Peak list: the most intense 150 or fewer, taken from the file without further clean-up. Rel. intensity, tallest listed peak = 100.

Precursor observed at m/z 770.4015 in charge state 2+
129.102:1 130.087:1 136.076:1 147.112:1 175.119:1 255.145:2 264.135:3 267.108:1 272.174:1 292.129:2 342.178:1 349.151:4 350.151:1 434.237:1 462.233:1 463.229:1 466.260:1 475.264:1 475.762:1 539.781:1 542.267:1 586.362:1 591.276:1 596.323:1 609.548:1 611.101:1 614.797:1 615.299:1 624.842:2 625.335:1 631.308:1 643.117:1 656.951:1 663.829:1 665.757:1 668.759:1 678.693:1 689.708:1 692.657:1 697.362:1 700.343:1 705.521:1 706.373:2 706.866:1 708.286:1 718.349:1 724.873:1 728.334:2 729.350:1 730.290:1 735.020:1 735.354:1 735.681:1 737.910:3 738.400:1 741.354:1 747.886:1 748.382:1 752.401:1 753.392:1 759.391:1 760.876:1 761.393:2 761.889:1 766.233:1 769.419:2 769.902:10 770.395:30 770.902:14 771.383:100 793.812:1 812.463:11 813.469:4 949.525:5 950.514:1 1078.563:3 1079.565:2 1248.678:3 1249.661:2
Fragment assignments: 136.076 (immonium Y) | 175.119 (y1) | 264.135 (a2) | 267.108 (internal-EH) | 292.129 (b2) | 349.151 (b3) | 350.151 (b3+i) | 434.237 (a4) | 462.233 (b4) | 466.260 (y9-H2O^2) | 475.264 (y9^2) | 475.762 (y9^2+i) | 539.781 (y10^2) | 586.362 (y6) | 591.276 (b5) | 596.323 (y11^2) | 624.842 (y12^2) | 697.362 (y13-H2O^2) | 700.343 (a6) | 706.373 (y13^2) | 728.334 (b6) | 761.393 (precursor-H2O^2) | 761.889 (precursor-H2O^2+i) | 770.395 (precursor^2) | 770.902 (precursor^2+i) | 812.463 (y8) | 813.469 (y8+i) | 949.525 (y9) | 1078.563 (y10) | 1079.565 (y10+i) | 1248.678 (y12)
Putative peptide: [+57.0215]-AYGIEHPEAGVALR 0.80; else something unlisted 0.20
Observed mass: 1538.788 Da

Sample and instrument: Enzymatic digestion was performed using trypsin. Fragmentation was carried out by HCD, with LTQ Orbitrap Elite as the instrument.